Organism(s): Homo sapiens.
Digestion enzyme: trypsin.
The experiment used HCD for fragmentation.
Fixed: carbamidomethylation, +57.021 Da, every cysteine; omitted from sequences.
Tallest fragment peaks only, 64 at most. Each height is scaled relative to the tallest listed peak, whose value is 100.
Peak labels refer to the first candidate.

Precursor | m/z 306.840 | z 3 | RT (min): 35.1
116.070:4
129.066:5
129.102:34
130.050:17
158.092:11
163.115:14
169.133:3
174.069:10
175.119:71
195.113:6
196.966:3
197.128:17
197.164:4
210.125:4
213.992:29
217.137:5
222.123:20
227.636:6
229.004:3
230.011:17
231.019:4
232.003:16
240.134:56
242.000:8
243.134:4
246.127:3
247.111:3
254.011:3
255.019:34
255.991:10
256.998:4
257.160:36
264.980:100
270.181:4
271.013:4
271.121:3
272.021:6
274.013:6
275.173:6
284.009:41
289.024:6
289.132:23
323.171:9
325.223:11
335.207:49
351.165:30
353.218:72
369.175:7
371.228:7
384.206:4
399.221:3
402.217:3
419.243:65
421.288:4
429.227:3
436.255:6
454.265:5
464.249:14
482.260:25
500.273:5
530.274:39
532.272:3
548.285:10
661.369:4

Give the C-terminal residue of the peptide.
Arginine, written R.

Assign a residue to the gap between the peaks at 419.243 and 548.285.
The gap comes to 129.042. The residue that fits is glutamate (E), residue mass 129.043.

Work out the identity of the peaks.
175.12: y1 +R, 419.24: y3 +LM, 210.13: y3++, 548.29: y4 +E, 661.37: y5 +I, 371.23: b3 +EKI, 500.27: b4 +E, 158.09: y1-NH3, 289.13: y2-NH3, 402.22: y3-NH3, 530.27: y4-H2O, 240.13: b2-H2O, 353.22: b3-H2O, 482.26: b4-H2O

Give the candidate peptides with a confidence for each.
EKIELMR
Match confidence: 95%

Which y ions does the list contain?
y1, y3, y4 and y5.

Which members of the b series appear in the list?
b3 and b4.